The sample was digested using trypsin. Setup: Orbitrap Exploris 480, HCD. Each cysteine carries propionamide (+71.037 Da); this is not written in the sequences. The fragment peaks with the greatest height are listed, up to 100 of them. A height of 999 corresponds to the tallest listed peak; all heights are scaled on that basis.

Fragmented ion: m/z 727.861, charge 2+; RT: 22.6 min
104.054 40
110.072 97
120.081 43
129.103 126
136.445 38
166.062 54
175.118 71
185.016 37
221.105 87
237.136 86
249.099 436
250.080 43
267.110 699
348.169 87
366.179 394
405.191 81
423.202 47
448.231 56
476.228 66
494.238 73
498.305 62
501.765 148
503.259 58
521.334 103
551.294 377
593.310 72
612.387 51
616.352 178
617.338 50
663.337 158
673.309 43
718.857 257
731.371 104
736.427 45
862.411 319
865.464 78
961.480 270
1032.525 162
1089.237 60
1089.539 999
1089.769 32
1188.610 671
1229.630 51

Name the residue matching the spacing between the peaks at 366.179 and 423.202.
The distance between the peaks is 57.023, which fits the residue mass of glycine (G), 57.021.

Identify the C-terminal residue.
Arginine, symbol R.

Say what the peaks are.
y1 175.12 | y4 503.26 | y6 731.37 | y7 862.41 | y8 961.48 | y9 1032.53 | y10 1089.54 | y11 1188.61 | y12++ 663.34 | b2 267.11 | b3 366.18 | b4 423.20 | b5 494.24 | b6 593.31 | b2-H2O 249.10 | b3-H2O 348.17 | b4-H2O 405.19 | b5-H2O 476.23 | precursor-H2O++ 718.86 | internal HV 237.14 | imm M 104.05 | imm H 110.07

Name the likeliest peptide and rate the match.
EHVGAVMDLAQER (99%)

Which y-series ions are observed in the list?
y1, y4, y6, y7, y8, y9, y10, y11 and y12.

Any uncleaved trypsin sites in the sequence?
No site was missed.

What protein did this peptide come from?
Elongation factor 4 (lepA, A0A1M6ABP5, Desulfofundulus thermosubterraneus), residues 415 to 427.

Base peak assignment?
The peak at m/z 1089.539 belongs to y10, i.e. the last 10 residues (GAVMDLAQER), charge 1+.